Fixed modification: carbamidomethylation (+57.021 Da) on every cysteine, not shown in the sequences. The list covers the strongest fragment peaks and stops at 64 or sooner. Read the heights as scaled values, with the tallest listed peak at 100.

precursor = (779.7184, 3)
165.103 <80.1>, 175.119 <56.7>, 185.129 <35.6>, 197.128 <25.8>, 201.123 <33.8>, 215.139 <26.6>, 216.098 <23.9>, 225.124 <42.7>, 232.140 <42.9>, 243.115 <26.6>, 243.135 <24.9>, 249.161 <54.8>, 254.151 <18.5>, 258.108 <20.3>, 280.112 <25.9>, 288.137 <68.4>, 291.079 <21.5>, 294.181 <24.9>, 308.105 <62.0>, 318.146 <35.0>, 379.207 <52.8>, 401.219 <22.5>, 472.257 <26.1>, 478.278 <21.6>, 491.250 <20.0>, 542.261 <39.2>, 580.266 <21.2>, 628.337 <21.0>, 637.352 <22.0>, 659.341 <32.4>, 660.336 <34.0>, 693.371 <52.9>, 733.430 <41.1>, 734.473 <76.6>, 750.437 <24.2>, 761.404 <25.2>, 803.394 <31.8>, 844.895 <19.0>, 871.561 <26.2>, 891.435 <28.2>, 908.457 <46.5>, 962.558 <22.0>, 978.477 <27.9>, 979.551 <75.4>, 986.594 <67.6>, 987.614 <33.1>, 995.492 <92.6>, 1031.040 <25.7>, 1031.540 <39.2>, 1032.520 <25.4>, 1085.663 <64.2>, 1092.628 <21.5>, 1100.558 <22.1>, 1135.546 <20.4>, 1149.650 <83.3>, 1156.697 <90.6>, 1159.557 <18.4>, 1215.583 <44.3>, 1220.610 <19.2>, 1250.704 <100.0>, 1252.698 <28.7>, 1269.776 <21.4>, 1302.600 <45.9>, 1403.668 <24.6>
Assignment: (+42.01)-LSFTSVGSITSGYSQSSQVFGR
Estimated probability: 85%
Runners-up: nothing close
Share of listed intensity explained: 29%
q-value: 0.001
Interpreted peaks:
165.103 <80.1> <?>, 175.119 <56.7> <y1>, 185.129 <35.6> <?>, 197.128 <25.8> <?>, 201.123 <33.8> <?>, 215.139 <26.6> <a2>, 216.098 <23.9> <?>, 225.124 <42.7> <b2-H2O>, 232.140 <42.9> <y2>, 243.115 <26.6> <?>, 243.135 <24.9> <b2>, 249.161 <54.8> <?>, 254.151 <18.5> <?>, 258.108 <20.3> <?>, 280.112 <25.9> <?>, 288.137 <68.4> <?>, 291.079 <21.5> <?>, 294.181 <24.9> <?>, 308.105 <62.0> <?>, 318.146 <35.0> <?>, 379.207 <52.8> <y3>, 401.219 <22.5> <?>, 472.257 <26.1> <?>, 478.278 <21.6> <y4>, 491.250 <20.0> <b4>, 542.261 <39.2> <?>, 580.266 <21.2> <?>, 628.337 <21.0> <?>, 637.352 <22.0> <?>, 659.341 <32.4> <b6-H2O>, 660.336 <34.0> <?>, 693.371 <52.9> <y6>, 733.430 <41.1> <?>, 734.473 <76.6> <?>, 750.437 <24.2> <?>, 761.404 <25.2> <?>, 803.394 <31.8> <b8-H2O>, 844.895 <19.0> <?>, 871.561 <26.2> <?>, 891.435 <28.2> <y8-NH3>, 908.457 <46.5> <y8>, 962.558 <22.0> <?>, 978.477 <27.9> <y9-NH3>, 979.551 <75.4> <?>, 986.594 <67.6> <?>, 987.614 <33.1> <?>, 995.492 <92.6> <y9>, 1031.040 <25.7> <?>, 1031.540 <39.2> <?>, 1032.520 <25.4> <?>, 1085.663 <64.2> <?>, 1092.628 <21.5> <?>, 1100.558 <22.1> <?>, 1135.546 <20.4> <?>, 1149.650 <83.3> <?>, 1156.697 <90.6> <?>, 1159.557 <18.4> <?>, 1215.583 <44.3> <y11>, 1220.610 <19.2> <?>, 1250.704 <100.0> <?>, 1252.698 <28.7> <?>, 1269.776 <21.4> <?>, 1302.600 <45.9> <y12>, 1403.668 <24.6> <y13>

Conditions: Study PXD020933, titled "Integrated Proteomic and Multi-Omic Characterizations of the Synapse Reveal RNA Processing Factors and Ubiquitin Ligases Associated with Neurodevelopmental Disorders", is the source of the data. Species listed for the study: Homo sapiens and Mus musculus. Protein digestion was performed with trypsin. The mass spectrometer used was Q Exactive, with HCD as the fragmentation method.